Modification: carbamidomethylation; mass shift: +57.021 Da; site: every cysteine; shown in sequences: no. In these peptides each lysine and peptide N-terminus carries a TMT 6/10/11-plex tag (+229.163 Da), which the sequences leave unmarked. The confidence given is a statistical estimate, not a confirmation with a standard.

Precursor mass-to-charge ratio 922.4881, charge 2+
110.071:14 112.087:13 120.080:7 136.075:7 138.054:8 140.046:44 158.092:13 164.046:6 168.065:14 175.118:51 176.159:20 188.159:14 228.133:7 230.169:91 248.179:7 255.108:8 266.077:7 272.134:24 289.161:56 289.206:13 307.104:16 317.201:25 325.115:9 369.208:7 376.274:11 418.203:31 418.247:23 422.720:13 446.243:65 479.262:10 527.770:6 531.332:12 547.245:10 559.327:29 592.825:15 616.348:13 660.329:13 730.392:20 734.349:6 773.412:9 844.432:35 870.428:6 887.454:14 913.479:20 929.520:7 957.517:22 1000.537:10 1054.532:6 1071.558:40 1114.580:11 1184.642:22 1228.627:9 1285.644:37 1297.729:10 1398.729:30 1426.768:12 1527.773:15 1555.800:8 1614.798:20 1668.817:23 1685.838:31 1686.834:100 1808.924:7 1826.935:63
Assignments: 175.118 (y1 +R), 289.161 (y2 +N), 418.203 (y3 +E), 547.245 (y4 +E), 660.329 (y5 +L), 773.412 (y6 +L), 887.454 (y7 +N), 1000.537 (y8 +L), 1114.580 (y9 +N), 1228.627 (y10 +N), 1285.644 (y11 +G), 1398.729 (y12 +L), 1527.773 (y13 +E), 317.201 (b1 +S), 446.243 (b2 +E), 559.327 (b3 +L), 616.348 (b4 +G), 730.392 (b5 +N), 844.432 (b6 +N), 957.517 (b7 +L), 1071.558 (b8 +N), 1184.642 (b9 +L), 1297.729 (b10 +L), 1426.768 (b11 +E), 1555.800 (b12 +E), 158.092 (y1-17), 272.134 (y2-17), 870.428 (y7-17), 1054.532 (b8-17), 289.206 (a1), 418.247 (a2), 531.332 (a3), 929.520 (a7), 913.479 (parent-18^2), 228.133 (internal-NL), 112.087 (imm R-17), 230.169 (tag ion)
Rank 1: SELGNNLNLLEENR, 99%
Mods: only the fixed ones
Molecular formula: C74[13C]4H131N22[15N]O28
Theoretical neutral mass: 1842.9638 Da
Error: -1.2 ppm
From protein: Uncharacterized protein (NEMVEDRAFT_v1g104795, A7S501)
Observed mass: 1842.962 Da
Residues whose order the peaks leave open: none

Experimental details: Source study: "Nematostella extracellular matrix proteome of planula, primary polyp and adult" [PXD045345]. This one is from Nematostella vectensis. Sample conditions: material: decellularized mesoglea (extracellular matrix). Digest: trypsin. Data were collected on Q Exactive.